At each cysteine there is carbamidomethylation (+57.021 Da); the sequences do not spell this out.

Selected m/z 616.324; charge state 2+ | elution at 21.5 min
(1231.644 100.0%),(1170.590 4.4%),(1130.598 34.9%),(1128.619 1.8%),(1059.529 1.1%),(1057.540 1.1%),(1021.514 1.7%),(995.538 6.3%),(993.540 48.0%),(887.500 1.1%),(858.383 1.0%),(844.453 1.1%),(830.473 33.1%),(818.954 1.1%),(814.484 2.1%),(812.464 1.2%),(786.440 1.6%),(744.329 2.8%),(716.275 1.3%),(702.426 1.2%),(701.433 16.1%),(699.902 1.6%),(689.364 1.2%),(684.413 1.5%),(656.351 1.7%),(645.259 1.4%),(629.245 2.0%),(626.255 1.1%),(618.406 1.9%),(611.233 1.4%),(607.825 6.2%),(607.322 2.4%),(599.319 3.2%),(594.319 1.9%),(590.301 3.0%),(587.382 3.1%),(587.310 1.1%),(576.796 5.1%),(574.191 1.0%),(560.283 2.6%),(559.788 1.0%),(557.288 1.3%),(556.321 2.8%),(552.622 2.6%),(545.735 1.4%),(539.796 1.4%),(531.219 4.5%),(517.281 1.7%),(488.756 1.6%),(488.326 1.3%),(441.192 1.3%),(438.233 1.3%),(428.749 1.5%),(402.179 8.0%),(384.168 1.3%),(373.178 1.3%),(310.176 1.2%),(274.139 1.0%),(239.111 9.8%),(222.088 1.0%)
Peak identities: 488.326 -> y4; 587.382 -> y5 +V; 701.433 -> y6 +N; 830.473 -> y7 +E; 993.540 -> y8 +Y; 1130.598 -> y9 +H; 239.111 -> b2 +TH; 402.179 -> b3 +Y; 531.219 -> b4 +E; 645.259 -> b5 +N; 744.329 -> b6 +V; 1057.540 -> b9 +LVT; 684.413 -> y6-NH3; 812.464 -> y7-H2O; 488.756 -> y8-NH3^2; 557.288 -> y9-NH3^2; 384.168 -> b3-H2O; 607.322 -> precursor-H2O^2; 1231.644 -> precursor
Peptide call: THYENVLVTR - 99%
Theoretical neutral mass: 1230.6357 Da
Share of listed intensity explained: 77%
Observed mass: 1230.633 Da
Stretches of unproven order: L7-T9

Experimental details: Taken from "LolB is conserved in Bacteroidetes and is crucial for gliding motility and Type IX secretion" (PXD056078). Sample origin: Flavobacterium johnsoniae. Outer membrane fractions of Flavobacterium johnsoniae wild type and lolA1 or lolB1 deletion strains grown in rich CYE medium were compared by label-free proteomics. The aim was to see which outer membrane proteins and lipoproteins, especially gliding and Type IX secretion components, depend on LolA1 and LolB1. Peptides were produced with trypsin as the protease. Spectra from timsTOF Pro.